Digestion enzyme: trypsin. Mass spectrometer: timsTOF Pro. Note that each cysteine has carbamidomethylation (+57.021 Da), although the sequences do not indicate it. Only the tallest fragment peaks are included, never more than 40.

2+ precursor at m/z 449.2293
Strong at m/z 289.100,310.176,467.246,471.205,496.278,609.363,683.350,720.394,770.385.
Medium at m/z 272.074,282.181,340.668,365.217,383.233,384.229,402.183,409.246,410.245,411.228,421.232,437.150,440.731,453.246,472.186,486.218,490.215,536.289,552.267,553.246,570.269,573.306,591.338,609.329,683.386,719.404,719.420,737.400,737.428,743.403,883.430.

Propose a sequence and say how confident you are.
CQISVYK
Estimated confidence: 0.99
Other candidates: none in contention

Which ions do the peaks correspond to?
609.363	y5+
496.278	y4+
720.394	y6-NH3+
310.176	y2+
289.100	b2+
471.205	b4-H2O+
737.428	y6+
472.186	b4-NH3+
272.074	b2-NH3+
402.183	b3+
409.246	y3+
570.269	b5-H2O+
719.404	y6-H2O+